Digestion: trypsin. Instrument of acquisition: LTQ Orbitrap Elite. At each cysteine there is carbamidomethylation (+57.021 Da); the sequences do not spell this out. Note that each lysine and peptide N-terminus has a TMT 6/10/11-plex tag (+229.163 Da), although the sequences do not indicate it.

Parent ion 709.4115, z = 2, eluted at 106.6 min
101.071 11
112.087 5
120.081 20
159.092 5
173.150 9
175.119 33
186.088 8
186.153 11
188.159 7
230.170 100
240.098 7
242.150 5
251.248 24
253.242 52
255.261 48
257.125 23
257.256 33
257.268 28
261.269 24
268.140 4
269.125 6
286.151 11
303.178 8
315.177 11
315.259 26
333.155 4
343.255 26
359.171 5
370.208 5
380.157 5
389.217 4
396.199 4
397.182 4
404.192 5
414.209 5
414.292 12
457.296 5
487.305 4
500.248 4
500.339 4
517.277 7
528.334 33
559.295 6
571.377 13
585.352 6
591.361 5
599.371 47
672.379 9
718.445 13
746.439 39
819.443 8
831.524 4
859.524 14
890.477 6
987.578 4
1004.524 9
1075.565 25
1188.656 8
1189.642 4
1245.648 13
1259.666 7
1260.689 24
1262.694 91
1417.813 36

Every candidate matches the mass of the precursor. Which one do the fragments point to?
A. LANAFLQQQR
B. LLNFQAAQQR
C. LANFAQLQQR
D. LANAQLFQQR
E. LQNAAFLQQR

Option A. How many b and y ions does each candidate match? 15 for A, 5 for B, 11 for C, 11 for D and 6 for E.

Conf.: high, 99%
Peak annotations: {"230.17": "whole tag", "599.37": "b4", "746.44": "b5", "1417.81": "precursor", "175.12": "y1", "528.33": "b3", "315.26": "a1", "343.26": "b1", "1075.57": "y9", "257.13": "internal ANA", "120.08": "F immonium", "859.52": "b6", "571.38": "a4", "718.45": "a5", "414.29": "b2", "101.07": "Q immonium", "286.15": "y2-17", "672.38": "y5", "1004.52": "y8", "819.44": "y6", "303.18": "y2", "517.28": "internal FLQQ", "890.48": "y7", "559.30": "y4", "370.21": "internal LQQ", "112.09": "R-17 immonium", "404.19": "internal ANAF", "414.21": "y3-17", "987.58": "b7", "389.22": "internal FLQ", "333.16": "internal NAF", "500.34": "a3", "831.52": "a6"}